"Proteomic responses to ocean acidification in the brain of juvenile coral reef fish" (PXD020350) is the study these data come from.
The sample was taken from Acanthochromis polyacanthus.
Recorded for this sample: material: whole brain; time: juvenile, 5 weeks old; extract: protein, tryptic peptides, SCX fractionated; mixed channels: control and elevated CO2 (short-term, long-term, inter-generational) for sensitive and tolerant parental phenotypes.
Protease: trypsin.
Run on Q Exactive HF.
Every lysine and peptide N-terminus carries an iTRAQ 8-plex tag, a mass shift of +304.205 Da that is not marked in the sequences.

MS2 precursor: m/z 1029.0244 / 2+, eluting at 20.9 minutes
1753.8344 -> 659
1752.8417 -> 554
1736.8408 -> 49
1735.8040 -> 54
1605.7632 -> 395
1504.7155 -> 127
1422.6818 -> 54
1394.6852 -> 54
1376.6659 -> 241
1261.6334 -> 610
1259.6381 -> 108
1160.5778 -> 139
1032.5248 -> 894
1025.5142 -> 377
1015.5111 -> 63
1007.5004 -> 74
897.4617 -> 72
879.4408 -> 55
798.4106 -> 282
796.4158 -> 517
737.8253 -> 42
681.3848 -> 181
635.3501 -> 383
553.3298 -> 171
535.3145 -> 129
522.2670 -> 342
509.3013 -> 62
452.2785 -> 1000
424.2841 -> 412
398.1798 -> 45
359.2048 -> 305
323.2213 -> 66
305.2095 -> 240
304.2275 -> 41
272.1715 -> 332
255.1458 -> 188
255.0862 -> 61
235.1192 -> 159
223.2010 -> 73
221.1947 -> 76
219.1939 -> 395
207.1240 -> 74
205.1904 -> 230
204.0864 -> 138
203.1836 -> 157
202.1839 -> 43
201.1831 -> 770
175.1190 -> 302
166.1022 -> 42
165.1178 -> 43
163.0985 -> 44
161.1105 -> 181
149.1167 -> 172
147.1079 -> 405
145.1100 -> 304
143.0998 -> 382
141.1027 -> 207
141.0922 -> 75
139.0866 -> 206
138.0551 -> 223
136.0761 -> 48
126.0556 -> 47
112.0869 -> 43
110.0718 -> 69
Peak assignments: [(175.1190, "y_1"), (272.1715, "y_2"), (359.2048, "y_3"), (522.2670, "y_4"), (635.3501, "y_5"), (798.4106, "y_6"), (1032.5248, "y_8"), (1160.5778, "y_9"), (1261.6334, "y_10"), (1376.6659, "y_11"), (1504.7155, "y_12"), (1605.7632, "y_13"), (452.2785, "b_1"), (553.3298, "b_2"), (681.3848, "b_3"), (796.4158, "b_4"), (897.4617, "b_5"), (1025.5142, "b_6"), (1259.6381, "b_8"), (1422.6818, "b_9"), (255.1458, "y_2-17"), (1015.5111, "y_8-17"), (535.3145, "b_2-18"), (879.4408, "b_5-18"), (1007.5004, "b_6-18"), (424.2841, "a_1"), (207.1240, "int(PH-28)"), (235.1192, "int(PH)"), (398.1798, "int(PHY)"), (110.0718, "imm. H"), (112.0869, "imm. R-17"), (136.0761, "imm. Y"), (305.2095, "cleaved tag")]
Assignment: FTQDTQPHYIYSPR (confidence 0.99)
PTMs: only the fixed ones
Calculated mass: 2056.0321 Da
Bonds covered: 12 of 13
Measured neutral mass: 2056.034 Da
Residues whose order the peaks leave open: P7-H8